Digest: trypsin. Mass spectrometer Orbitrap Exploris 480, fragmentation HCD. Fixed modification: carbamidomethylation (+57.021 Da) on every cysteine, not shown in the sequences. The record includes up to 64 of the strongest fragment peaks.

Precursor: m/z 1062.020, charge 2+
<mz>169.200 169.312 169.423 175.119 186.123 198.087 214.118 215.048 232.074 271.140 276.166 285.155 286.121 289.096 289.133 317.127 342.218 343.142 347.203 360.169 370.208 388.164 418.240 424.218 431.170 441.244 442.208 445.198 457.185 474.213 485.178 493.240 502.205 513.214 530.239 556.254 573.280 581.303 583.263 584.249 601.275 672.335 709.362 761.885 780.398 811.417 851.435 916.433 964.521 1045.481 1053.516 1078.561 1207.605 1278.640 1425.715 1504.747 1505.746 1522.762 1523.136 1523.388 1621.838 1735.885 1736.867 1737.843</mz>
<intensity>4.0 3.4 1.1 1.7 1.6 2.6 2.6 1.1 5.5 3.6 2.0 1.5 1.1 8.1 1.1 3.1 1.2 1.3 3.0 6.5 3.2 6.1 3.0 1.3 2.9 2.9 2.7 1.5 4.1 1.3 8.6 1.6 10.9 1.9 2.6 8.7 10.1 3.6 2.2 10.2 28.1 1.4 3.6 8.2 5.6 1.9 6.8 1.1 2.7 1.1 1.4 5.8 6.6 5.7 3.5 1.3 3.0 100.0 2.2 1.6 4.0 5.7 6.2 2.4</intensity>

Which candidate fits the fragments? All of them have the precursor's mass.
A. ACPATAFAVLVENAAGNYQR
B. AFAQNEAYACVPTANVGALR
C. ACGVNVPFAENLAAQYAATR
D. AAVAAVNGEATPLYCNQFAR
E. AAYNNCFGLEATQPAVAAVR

Choice C (ACGVNVPFAENLAAQYAATR). Count the b and y ions that match: 2 for A, 1 for B, 25 for C, 1 for D and 1 for E.

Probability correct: 99%
Fragment matches: 1522.76 y14+; 601.28 b6+; 502.21 b5+; 584.25 b6-NH3+; 573.28 a6+; 485.18 b5-NH3+; 761.89 y14++; 289.10 b3+; 851.44 y8+; 1207.61 y11+; 360.17 a4+; 388.16 b4+; 1078.56 y10+; 1278.64 y12+; 1735.89 y16+; 780.40 y7+; 232.07 b2+; 1621.84 y15+; 581.30 y5+; 271.14 internal GVN; 709.36 y6+; 1425.72 y13+; 370.21 internal GVNV; 317.13 internal CGV; 418.24 y4+; 347.20 y3+; 1505.75 y14-NH3+; 431.17 internal CGVN; 964.52 y9+; 214.12 internal VN; 583.26 b6-H2O+; 276.17 y2+; 811.42 y15++; 175.12 y1+; 186.12 internal VN-CO; 672.34 internal PFAENL; 1504.75 y14-H2O+; 474.21 a5+; 916.43 b9+; 1045.48 b10+